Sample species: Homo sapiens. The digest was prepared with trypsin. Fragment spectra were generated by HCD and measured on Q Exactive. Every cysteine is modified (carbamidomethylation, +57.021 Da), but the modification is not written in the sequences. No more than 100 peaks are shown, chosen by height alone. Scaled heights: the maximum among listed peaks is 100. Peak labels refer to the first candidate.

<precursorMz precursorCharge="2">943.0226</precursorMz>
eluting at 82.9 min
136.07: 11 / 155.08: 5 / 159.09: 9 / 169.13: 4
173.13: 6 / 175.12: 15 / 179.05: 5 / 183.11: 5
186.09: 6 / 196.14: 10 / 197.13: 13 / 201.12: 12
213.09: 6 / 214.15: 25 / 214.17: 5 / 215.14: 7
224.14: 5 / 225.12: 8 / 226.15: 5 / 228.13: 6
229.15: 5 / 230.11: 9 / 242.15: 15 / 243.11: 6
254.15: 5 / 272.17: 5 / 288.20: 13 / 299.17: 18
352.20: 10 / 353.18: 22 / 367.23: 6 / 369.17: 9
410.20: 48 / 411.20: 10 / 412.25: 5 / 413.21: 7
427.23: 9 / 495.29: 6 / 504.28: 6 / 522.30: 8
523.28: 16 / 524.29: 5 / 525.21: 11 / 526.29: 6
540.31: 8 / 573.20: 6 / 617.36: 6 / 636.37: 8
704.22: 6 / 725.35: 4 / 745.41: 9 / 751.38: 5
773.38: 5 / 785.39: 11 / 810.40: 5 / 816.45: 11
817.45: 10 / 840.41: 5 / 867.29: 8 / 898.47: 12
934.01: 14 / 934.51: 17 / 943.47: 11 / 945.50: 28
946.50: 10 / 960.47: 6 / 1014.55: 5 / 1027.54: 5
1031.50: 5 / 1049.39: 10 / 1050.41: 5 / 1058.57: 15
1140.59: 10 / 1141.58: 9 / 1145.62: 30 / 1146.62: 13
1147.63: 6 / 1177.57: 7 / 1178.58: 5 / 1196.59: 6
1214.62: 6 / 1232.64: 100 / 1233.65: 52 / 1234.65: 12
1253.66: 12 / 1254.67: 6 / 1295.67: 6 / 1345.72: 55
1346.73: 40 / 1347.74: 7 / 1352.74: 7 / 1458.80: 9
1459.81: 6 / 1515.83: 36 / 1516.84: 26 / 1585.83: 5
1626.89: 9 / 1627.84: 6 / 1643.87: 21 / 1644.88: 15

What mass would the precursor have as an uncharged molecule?
1884.031 Da, i.e. (m/z − 1.00728) × 2.

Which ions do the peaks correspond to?
* 175.12 = y1
* 288.20 = y2
* 504.28 = y4
* 617.36 = y5
* 745.41 = y6
* 816.45 = y7
* 945.50 = y8
* 1058.57 = y9
* 1145.62 = y10
* 1232.64 = y11
* 1345.72 = y12
* 1458.80 = y13
* 1515.83 = y14
* 1643.87 = y15
* 242.15 = b2
* 427.23 = b4
* 540.31 = b5
* 1214.62 = y11-18
* 1626.89 = y15-17
* 224.14 = b2-18
* 225.12 = b2-17
* 352.20 = b3-18
* 353.18 = b3-17
* 410.20 = b4-17
* 522.30 = b5-18
* 523.28 = b5-17
* 636.37 = b6-17
* 214.15 = a2
* 934.01 = prec-18^2
* 934.51 = prec-17^2
* 173.13 = int IS-28
* 183.11 = int IS-18
* 186.09 = int QG
* 201.12 = int IS
* 299.17 = int IQG
* 412.25 = int IQGL
* 411.20 = b4-17 iso1
* 524.29 = b5-17 iso1
* 817.45 = y7 iso1
* 946.50 = y8 iso1
* 1146.62 = y10 iso1
* 1147.63 = y10 iso2
* 1233.65 = y11 iso1
* 1234.65 = y11 iso2
* 1346.73 = y12 iso1
* 1459.81 = y13 iso1
* 1516.84 = y14 iso1
* 1644.88 = y15 iso1

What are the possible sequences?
{"QIQGLISSIEAQLSELR": "near certain"}

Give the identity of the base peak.
That's y11 at m/z 1232.64, in other words the last 11 residues (SSIEAQLSELR), charge 1+.